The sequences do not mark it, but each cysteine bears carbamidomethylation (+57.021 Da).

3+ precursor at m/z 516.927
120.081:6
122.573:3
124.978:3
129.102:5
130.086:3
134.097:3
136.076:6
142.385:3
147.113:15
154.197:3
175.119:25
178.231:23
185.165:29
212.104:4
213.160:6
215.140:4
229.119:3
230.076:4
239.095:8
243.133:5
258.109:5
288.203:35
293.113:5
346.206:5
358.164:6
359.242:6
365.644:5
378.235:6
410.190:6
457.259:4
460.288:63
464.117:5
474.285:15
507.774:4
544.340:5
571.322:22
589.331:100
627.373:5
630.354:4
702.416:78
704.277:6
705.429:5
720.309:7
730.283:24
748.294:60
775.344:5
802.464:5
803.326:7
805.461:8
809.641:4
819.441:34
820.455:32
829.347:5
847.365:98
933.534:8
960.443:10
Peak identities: 175.119 y1 +R; 288.203 y2 +L; 359.242 y3 +A; 460.288 y4 +T; 589.331 y5 +E; 702.416 y6 +I; 748.294 b6; 847.365 b7 +V; 960.443 b8 +I; 571.322 y5-H2O; 507.774 y9-NH3^2; 730.283 b6-H2O; 365.644 b6-H2O^2; 829.347 b7-H2O; 185.165 internal VI-CO; 213.160 internal VI; 215.140 internal IE-CO; 243.133 internal IE
Putative peptide: MDRDETVIETALR - almost certain
Formula: C63H109N19O24S | Theoretical neutral mass: 1547.7614 Da | Observed mass: 1547.759 Da | Stretches of unproven order: M1-T6

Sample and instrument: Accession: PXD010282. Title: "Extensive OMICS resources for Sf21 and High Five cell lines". The study's record names Spodoptera frugiperda and Trichoplusia ni. Sample details: strain: High Five; material: cells; extract: tryptic peptides, high pH reversed-phase prefractionated; method: MaxQuant Andromeda peak list, HCD FTMS. Proteins were subjected to digestion with trypsin. Fragment m/z values are singly charged equivalents where a charge could be assigned, and as recorded otherwise.